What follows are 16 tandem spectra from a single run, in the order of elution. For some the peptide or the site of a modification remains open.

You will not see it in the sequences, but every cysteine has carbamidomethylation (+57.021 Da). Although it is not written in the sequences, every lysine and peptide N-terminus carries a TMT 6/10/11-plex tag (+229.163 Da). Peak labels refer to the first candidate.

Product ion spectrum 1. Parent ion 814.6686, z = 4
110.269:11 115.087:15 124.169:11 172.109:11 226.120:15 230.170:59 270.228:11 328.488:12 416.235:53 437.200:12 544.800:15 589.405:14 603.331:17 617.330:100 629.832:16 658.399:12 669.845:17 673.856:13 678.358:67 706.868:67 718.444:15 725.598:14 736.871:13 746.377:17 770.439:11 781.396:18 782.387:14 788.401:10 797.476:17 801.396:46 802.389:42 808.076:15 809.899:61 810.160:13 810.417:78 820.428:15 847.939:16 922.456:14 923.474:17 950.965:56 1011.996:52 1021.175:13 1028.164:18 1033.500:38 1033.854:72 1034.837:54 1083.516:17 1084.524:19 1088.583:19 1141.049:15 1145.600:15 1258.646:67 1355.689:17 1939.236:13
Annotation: none made
Leading candidate: no reliable match

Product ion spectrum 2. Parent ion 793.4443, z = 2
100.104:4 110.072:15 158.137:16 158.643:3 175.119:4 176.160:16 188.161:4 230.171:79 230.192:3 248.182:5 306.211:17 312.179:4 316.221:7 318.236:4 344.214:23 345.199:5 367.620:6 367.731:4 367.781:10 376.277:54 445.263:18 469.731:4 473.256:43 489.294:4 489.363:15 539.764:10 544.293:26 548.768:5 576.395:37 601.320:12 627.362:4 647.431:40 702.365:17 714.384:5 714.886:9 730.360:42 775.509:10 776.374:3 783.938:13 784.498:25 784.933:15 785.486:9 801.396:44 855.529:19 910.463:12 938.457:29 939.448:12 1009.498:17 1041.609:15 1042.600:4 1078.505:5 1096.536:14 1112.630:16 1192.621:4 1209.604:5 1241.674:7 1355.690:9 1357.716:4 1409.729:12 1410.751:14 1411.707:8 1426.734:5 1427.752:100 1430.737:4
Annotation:
376.28: y1
489.36: y2
576.40: y3
647.43: y4
784.50: y5
855.53: y6
1112.63: y9
1241.67: y10
344.21: b1
473.26: b2
544.29: b3
601.32: b4
730.36: b5
801.40: b6
938.46: b7
469.73: b7(2+)
1009.50: b8
1096.54: b9
548.77: b9(2+)
1209.60: b10
1078.51: b9-H2O
539.76: b9-H2O(2+)
316.22: a1
445.26: a2
702.37: a5
910.46: a7
783.94: prec-H2O(2+)
110.07: imm. H
230.17: tag ion
Leading candidate: NEAGEAHASIK via the M+1 peak, probability 0.99
Mods: only the fixed ones | Bond coverage: 10 of 10 | Protein match: Myosin-binding protein C, slow-type (MYBPC1, Q00872) | Protein positions: 603-613

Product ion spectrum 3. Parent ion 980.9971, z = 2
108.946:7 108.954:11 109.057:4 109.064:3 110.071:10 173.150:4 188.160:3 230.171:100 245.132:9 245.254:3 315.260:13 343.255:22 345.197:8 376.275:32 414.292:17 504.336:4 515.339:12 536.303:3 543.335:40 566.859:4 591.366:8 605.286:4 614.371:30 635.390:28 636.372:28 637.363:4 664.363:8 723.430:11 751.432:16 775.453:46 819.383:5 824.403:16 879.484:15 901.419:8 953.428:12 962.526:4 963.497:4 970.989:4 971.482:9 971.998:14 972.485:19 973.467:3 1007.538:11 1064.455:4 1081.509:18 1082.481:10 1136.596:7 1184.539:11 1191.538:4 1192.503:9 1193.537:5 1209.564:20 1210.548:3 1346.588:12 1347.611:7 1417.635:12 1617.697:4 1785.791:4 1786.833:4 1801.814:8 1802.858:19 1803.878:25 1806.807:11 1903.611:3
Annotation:
376.28: y1
504.34: y2
664.36: y3
824.40: y4
953.43: y5
1081.51: y6
1209.56: y7
605.29: y7(2+)
1346.59: y8
1417.64: y9
343.26: b1
414.29: b2
543.34: b3
614.37: b4
751.43: b5
879.48: b6
1007.54: b7
1136.60: b8
1064.46: y6-NH3
1191.54: y7-H2O
315.26: a1
515.34: a3
971.48: prec-H2O(2+)
972.00: prec-NH3(2+)
110.07: imm. H
230.17: tag ion
Leading candidate: LAEAHQQECCQK via the M+1 peak, probability 0.99
Mods: only the fixed ones | Bond coverage: 11 of 11 | Protein match: Sorting nexin-5 (SNX5, Q9Y5X3) | Protein positions: 338-349

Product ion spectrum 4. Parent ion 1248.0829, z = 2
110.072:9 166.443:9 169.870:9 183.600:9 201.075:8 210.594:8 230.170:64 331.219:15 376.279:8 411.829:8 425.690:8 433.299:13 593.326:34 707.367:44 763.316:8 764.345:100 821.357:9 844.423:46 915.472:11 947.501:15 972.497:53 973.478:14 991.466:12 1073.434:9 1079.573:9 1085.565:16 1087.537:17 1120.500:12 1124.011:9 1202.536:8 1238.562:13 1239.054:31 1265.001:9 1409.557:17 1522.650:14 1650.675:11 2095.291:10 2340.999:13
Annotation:
376.28: y1
433.30: y2
593.33: y3
707.37: y4
844.42: y5
915.47: y6
972.50: y7
1085.57: y8
331.22: b1
764.35: b5
991.47: b7
1120.50: b8
1522.65: b11
973.48: b7-H2O
1238.56: prec-H2O(2+)
1239.05: prec-NH3(2+)
110.07: imm. H
230.17: tag ion
Leading candidate: TGCTDINECEIGAHNCGK via the M+1 peak, probability 0.99
Mods: only the fixed ones | Bond coverage: 12 of 17 | Protein match: Fibrillin-1 (FBN1, P35555) | Protein positions: 1318-1335

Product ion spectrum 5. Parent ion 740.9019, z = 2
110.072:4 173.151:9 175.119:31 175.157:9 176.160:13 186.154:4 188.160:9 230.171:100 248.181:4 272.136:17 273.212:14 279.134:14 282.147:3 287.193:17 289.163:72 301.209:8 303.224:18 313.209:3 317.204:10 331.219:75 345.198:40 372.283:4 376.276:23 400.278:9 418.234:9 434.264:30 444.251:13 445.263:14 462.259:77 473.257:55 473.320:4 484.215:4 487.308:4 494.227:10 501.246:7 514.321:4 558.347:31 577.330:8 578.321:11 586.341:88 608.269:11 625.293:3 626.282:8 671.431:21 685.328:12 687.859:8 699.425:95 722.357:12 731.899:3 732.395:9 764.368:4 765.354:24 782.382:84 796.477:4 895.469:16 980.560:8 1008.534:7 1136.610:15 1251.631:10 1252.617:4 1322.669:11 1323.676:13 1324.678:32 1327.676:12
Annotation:
175.12: y1
289.16: y2
501.25: y4
685.33: y6
782.38: y7
895.47: y8
1136.61: y10
345.20: b1
473.26: b2
586.34: b3
699.43: b4
796.48: b5
980.56: b7
272.14: y2-NH3
484.22: y4-NH3
764.37: y7-H2O
765.35: y7-NH3
317.20: a1
445.26: a2
558.35: a3
671.43: a4
731.90: prec-H2O(2+)
732.40: prec-NH3(2+)
282.15: internal PPS
494.23: internal PPSPN[Deamidated]
608.27: internal PPSPN[Deamidated]N
230.17: tag ion
Leading candidate: DQLLPPSPN[Deamidated]NR, probability 0.98
Mods: deamidation on N9 | Bond coverage: 8 of 10 | Protein match: Collagen alpha-1(VI) chain (COL6A1, P12109) | Protein positions: 712-722

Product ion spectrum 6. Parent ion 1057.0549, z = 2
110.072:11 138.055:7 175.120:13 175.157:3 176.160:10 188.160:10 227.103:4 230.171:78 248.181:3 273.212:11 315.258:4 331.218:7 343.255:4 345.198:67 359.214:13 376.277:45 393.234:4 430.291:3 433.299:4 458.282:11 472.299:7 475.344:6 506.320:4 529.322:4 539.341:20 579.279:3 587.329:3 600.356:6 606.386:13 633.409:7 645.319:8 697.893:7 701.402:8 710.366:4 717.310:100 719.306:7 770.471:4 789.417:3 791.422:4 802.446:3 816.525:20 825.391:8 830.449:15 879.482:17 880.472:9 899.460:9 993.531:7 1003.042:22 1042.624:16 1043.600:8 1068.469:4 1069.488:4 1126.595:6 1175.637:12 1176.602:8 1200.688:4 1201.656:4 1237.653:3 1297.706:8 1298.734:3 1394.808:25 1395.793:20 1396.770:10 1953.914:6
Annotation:
376.28: y1
475.34: y2
606.39: y3
816.53: y5
1042.62: y7
1200.69: y9
1394.81: y11
345.20: b1
717.31: b4
1069.49: b8
579.28: internal PPGTPE
230.17: tag ion
Leading candidate: DPCDPPGTPEPIMVK via the M+2 peak, probability 0.99
Mods: only the fixed ones | Bond coverage: 8 of 14 | Protein match: Titin (TTN, Q8WZ42) | Protein positions: 24446-24460

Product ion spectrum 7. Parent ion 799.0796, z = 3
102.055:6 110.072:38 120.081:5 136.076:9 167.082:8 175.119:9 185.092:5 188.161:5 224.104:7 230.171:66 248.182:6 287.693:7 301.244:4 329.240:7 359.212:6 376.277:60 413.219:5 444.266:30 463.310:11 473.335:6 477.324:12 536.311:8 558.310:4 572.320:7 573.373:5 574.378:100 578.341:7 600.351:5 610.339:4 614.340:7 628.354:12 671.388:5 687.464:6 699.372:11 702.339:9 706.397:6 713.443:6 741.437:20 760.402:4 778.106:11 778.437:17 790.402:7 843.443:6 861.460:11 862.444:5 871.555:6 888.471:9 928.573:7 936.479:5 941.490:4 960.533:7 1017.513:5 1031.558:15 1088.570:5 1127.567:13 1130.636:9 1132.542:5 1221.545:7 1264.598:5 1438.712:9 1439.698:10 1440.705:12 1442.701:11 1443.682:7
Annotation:
376.28: y1
536.31: y2
699.37: y3
941.49: y5
1127.57: y7
1264.60: y8
572.32: b3
760.40: b5
861.46: b6
960.53: b7
1031.56: b8
1130.64: b9
1017.51: y16-NH3(2+)
843.44: b6-H2O
102.06: imm. E
110.07: imm. H
136.08: imm. Y
230.17: tag ion
Leading candidate: NLDSTTVAVHGEEIYCK via the M+1 peak, probability 0.45

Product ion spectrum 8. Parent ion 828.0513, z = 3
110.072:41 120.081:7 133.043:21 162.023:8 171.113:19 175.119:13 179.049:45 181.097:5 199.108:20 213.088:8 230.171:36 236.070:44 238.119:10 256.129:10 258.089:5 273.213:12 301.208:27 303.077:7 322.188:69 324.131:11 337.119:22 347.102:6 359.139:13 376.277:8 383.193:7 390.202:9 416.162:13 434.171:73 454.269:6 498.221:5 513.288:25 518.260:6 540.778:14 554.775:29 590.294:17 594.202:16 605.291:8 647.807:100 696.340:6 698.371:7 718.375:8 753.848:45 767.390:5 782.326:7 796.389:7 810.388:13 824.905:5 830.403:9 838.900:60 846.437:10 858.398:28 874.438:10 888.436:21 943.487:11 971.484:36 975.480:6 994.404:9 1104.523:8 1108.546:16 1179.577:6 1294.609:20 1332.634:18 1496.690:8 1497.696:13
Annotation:
179.05: y1
236.07: y2
337.12: y3
434.17: y4
594.20: y5
301.21: b1
513.29: b3
698.37: b6
858.40: b7
971.48: b8
1108.55: b9
554.78: b9(2+)
1179.58: b10
590.29: b10(2+)
1294.61: b11
647.81: b11(2+)
696.34: b12(2+)
753.85: b13(2+)
810.39: b14(2+)
838.90: b15(2+)
888.44: b16(2+)
416.16: y4-H2O
273.21: a1
830.40: a7
943.49: a8
171.11: internal LG
181.10: internal PT-H2O
199.11: internal PT
213.09: internal PD
238.12: internal PTG-H2O
256.13: internal PTG
258.09: internal CP
322.19: internal LHA
324.13: internal HAD
359.14: internal CPT
383.19: internal PDLG
110.07: imm. H
133.04: imm. C(cam)
230.17: tag ion
Leading candidate: APDAGGCLHADPDLGVLCPTGC, probability 0.99
Mods: only the fixed ones | Bond coverage: 18 of 21 | Protein match: Fibrinogen beta chain (FGB, P02675) | Protein positions: 89-110

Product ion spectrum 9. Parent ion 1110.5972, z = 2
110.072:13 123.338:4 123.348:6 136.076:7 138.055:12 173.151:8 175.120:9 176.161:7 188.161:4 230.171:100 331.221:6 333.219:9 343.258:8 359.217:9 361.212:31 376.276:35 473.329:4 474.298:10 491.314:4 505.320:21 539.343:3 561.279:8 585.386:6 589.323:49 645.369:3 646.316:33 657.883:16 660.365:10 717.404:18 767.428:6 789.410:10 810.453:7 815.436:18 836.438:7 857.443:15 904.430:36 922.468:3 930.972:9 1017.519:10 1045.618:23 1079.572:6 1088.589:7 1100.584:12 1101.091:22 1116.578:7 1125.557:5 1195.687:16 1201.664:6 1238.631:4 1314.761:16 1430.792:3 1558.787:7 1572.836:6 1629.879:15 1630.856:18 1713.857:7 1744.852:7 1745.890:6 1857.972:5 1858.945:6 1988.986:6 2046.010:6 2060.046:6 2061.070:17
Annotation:
376.28: y1
505.32: y2
717.40: y4
1201.66: y9
1314.76: y10
657.88: y10(2+)
1629.88: y13
815.44: y13(2+)
1857.97: y15
361.21: b1
474.30: b2
589.32: b3
660.37: b4
789.41: b5
904.43: b6
1017.52: b7
1116.58: b8
1713.86: b14
857.44: b14(2+)
333.22: a1
1088.59: a8
1100.58: prec-H2O(2+)
1101.09: prec-NH3(2+)
230.17: tag ion
Leading candidate: MLDAEDIVGTARPDEK via the M+2 peak, probability 0.99
Mods: only the fixed ones | Bond coverage: 11 of 15 | Protein match: Alpha-actinin-1 (ACTN1, P12814) | Protein positions: 221-236

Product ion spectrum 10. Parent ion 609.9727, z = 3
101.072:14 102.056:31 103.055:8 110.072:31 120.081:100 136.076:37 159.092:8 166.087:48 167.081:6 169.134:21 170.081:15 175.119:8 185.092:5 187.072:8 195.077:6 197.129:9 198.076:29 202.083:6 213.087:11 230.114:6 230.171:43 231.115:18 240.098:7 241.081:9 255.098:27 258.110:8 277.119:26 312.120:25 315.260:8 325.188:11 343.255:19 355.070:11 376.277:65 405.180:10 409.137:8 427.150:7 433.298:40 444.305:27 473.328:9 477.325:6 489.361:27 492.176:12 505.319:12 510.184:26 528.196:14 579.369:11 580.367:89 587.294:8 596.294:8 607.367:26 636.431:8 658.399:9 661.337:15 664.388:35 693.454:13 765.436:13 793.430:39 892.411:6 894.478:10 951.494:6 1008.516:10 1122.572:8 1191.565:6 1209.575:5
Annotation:
166.09: y1
343.26: b1
444.31: b2
607.37: b3
664.39: b4
793.43: b5
894.48: b6
951.49: b7
1008.52: b8
1122.57: b9
277.12: y2-H2O
405.18: y3-H2O
315.26: a1
579.37: a3
765.44: a5
325.19: internal PVQ
101.07: imm. Q
102.06: imm. E
120.08: imm. F
136.08: imm. Y
230.17: tag ion
Leading candidate: ITYGETGGNSPVQEF, probability 0.99
Mods: only the fixed ones | Bond coverage: 10 of 14 | Protein match: Fibronectin (FN1, P02751) | Protein positions: 1571-1585

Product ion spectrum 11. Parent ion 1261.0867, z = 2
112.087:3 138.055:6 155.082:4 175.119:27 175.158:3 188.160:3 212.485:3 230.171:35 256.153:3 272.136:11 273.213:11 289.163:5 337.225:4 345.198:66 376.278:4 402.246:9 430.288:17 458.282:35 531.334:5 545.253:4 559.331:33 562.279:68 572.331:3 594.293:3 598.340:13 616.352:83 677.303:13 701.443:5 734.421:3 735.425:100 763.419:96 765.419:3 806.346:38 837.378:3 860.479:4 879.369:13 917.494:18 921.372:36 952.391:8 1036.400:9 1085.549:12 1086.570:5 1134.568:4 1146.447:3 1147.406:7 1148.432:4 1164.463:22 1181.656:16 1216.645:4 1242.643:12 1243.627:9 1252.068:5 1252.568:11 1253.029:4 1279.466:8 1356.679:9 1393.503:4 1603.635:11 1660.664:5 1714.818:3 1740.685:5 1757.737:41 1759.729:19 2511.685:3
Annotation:
175.12: y1
289.16: y2
402.25: y3
562.28: y4
677.30: y5
806.35: y6
921.37: y7
1036.40: y8
1164.46: y9
1660.66: y14
1757.74: y15
879.37: y15(2+)
345.20: b1
458.28: b2
559.33: b3
616.35: b4
763.42: b5
860.48: b6
917.49: b7
1714.82: b14
272.14: y2-NH3
545.25: y4-NH3
1146.45: y9-H2O
598.34: b4-H2O
430.29: a2
531.33: a3
735.43: a5
1252.07: prec-NH3(2+)
155.08: internal PG
112.09: imm. R-NH3
230.17: tag ion
1252.57: prec-NH3(2+)+i
Leading candidate: DLTGFPGPLNDQDN[Deamidated]EDCINR via the M+1 peak, probability 0.90
Mods: deamidation on N14 | Bond coverage: 16 of 19 | Protein match: Alpha-2-macroglobulin (A2M, P01023) | Protein positions: 626-645

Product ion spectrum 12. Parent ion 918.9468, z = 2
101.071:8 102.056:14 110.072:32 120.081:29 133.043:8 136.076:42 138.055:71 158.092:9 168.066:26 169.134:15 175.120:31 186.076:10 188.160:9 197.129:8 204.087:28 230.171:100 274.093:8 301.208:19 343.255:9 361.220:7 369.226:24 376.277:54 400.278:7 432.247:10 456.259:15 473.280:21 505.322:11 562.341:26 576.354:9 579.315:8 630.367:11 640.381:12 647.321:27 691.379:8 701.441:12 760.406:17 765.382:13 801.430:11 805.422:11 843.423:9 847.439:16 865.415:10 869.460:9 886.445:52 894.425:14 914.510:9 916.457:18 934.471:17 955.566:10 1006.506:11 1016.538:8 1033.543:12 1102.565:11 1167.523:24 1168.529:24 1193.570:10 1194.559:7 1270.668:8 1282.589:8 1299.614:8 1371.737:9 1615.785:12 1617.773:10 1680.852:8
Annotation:
175.12: y1
473.28: y4
158.09: y1-NH3
456.26: y4-NH3
869.46: b6-CH4SO
1299.61: b9-CH4SO
886.45: prec-CH4SO(2+)
101.07: imm. Q
102.06: imm. E
230.17: tag ion
Leading candidate: M[Oxidation]ELNEAWEDLQGR via the M+1 peak, probability 0.45

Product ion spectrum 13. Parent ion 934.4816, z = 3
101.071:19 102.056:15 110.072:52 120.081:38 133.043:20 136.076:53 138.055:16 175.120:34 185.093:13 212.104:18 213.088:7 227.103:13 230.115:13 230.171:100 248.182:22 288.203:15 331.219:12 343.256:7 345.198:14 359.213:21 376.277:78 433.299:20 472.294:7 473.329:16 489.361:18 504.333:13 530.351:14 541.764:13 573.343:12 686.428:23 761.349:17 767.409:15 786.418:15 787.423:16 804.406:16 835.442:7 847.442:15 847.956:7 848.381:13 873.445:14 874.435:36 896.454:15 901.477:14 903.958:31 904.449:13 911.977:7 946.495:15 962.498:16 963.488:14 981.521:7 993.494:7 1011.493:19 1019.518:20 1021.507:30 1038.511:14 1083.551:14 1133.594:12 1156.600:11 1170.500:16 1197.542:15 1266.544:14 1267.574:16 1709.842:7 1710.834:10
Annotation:
376.28: y1
433.30: y2
504.33: y3
962.50: y8
1019.52: y9
767.41: b5
896.45: b6
1011.49: b7
1197.54: b9
102.06: imm. E
133.04: imm. C(cam)
136.08: imm. Y
230.17: tag ion
Leading candidate: SSLSYEDADCVVIIGGASNEAGK via the M+1 peak, probability 0.55; alternatively SSLSYEDADCVVIIGGASN[Deamidated]EAGK, probability 0.35
The extra dalton could be deamidation or an isotope peak.
Protein match: Macrophage mannose receptor 1 (MRC1, P22897) | Protein positions: 1043-1065

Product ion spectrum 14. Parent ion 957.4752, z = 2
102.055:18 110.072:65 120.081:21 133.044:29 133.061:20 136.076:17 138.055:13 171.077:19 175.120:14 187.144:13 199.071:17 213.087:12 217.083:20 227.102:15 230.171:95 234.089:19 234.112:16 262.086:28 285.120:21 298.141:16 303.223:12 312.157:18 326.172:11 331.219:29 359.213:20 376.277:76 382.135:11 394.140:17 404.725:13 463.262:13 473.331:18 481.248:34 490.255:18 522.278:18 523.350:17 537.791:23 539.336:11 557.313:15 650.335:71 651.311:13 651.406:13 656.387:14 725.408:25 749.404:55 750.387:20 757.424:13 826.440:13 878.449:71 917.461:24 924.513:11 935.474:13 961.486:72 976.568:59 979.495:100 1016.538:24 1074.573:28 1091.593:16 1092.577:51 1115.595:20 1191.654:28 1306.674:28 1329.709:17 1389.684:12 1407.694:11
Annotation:
133.06: y1
234.11: y2
394.14: y3
359.21: b1
522.28: b2
650.34: b3
749.40: b4
878.45: b5
979.50: b6
1092.58: b7
1191.65: b8
1306.67: b9
217.08: y2-NH3
961.49: b6-H2O
1074.57: b7-H2O
331.22: a1
234.09: internal CT-CO
262.09: internal CT
102.06: imm. E
133.04: imm. C(cam)
136.08: imm. Y
230.17: tag ion
Leading candidate: EYQVETIVDTLCTN, probability 0.99
Mods: only the fixed ones | Bond coverage: 12 of 13

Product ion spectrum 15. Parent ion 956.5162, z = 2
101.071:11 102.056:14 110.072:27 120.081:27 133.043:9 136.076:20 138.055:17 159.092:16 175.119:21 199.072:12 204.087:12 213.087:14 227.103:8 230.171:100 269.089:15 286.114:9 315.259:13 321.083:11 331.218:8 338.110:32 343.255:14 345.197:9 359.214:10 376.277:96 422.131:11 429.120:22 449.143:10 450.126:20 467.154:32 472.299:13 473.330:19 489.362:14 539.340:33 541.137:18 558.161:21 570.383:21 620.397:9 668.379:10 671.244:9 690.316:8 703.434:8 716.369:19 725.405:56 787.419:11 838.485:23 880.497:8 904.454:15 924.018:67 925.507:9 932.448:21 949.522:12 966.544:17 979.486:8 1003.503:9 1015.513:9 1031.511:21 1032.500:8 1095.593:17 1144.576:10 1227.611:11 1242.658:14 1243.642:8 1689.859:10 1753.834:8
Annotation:
376.28: y1
489.36: y2
620.40: y3
343.26: b1
472.30: b2
716.37: b4
932.45: b6
1031.51: b7
315.26: a1
904.45: a6
924.02: prec-CH4SO(2+)
102.06: imm. E
230.17: tag ion
Leading candidate: IEEDSEVLM[Oxidation]MIK via the M+1 peak, probability 0.95
Mods: oxidation on M9 | Bond coverage: 8 of 11 | Protein match: Protein CutA (CUTA, O60888) | Protein positions: 113-124

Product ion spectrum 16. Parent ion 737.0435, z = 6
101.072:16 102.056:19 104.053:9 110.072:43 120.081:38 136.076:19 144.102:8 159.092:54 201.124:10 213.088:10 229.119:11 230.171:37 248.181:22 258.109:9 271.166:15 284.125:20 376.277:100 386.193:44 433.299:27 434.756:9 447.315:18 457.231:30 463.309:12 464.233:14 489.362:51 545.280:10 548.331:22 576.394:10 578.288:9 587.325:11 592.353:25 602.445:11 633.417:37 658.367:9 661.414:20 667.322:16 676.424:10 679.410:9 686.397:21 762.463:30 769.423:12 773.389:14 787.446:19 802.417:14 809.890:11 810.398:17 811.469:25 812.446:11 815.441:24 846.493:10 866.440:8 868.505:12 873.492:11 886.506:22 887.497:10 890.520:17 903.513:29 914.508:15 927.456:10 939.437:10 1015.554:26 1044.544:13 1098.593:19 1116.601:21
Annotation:
376.28: y1
592.35: y3
667.32: b11(2+)
809.89: b13(2+)
866.44: b14(2+)
101.07: imm. Q
102.06: imm. E
110.07: imm. H
159.09: imm. W
230.17: tag ion
810.40: b13(2+)+i
Leading candidate: DGHLDGSEVGHWVLPPAQDQPLVEANHLLHESDTDK via the M+3 peak, probability 0.35; alternatively DGHLDGSEVGHWVLPPAQDQPLVEAN[Deamidated]HLLHESDTDK via the M+2 peak, probability 0.10
The extra dalton could be deamidation or an isotope peak.

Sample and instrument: The sample was prepared from Homo sapiens. Synovial tissue lysed in SDT buffer (SDS, Tris, DTT), trypsin digestion, TMT labelling, high pH reversed-phase fractionation into fractions, LC-MS/MS on Q Exactive. Sample details: run type: fraction series; material: synovial tissue; mixed groups: rheumatoid arthritis pools and osteoarthritis pools; extract: high pH reversed-phase peptide fraction. Digestion of the proteins employed trypsin. For these measurements the instrument was Q Exactive and fragmentation was done by HCD.